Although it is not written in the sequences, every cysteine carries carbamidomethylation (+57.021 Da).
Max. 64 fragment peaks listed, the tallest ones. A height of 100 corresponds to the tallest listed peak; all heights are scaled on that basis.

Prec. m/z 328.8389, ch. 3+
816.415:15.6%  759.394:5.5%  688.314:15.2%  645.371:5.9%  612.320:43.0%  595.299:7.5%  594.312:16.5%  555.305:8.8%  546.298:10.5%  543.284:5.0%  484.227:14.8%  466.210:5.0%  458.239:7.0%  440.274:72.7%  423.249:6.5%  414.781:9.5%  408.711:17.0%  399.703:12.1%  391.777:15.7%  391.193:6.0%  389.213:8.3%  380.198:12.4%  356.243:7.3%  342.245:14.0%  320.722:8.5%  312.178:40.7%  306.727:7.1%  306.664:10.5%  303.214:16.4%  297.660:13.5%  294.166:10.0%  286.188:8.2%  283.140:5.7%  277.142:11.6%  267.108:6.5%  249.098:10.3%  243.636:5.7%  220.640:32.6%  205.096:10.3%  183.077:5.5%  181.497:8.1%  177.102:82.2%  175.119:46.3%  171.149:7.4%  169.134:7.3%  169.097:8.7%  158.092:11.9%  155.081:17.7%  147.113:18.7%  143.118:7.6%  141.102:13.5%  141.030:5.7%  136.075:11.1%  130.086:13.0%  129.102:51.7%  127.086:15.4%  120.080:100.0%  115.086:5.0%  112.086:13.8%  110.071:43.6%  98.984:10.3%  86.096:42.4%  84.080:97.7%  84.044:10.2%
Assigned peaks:
84.080  immonium K-NH3
110.071  immonium H
112.086  immonium R-NH3
120.080  immonium F
127.086  int(PG-CO)
129.102  y1-H2O
130.086  y1-NH3
141.102  a2
147.113  y1
155.081  int(PG)
169.097  b2
177.102  int(GF-CO)
205.096  int(GF)
220.640  y3++
286.188  y2-NH3
294.166  int(HR)
297.660  y5-H2O++
303.214  y2
306.664  y5++
380.198  y6++
399.703  y7-H2O++
408.711  y7++
423.249  y3-NH3
440.274  y3
555.305  y4
594.312  y5-H2O
595.299  y5-NH3
612.320  y5
759.394  y6
816.415  y7
Interpretation: APGFGDHRK (confident)
Modifications: none
Elemental formula: C43H65N15O12
Error: +1.2 ppm
Bonds covered: 7 of 8
Protein match: Heat shock protein HSP60 (HSP60, A0A125YNH2)
Organism: Toxoplasma gondii
Precursor neutral mass: 983.495 Da

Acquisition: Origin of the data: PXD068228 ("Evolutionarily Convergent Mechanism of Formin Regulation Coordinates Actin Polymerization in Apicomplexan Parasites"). The specimen is from Toxoplasma gondii ME49. The sample: strain: ME49; extract: in-gel tryptic digest. Cleavage enzyme: trypsin. The spectra were recorded on Orbitrap Eclipse.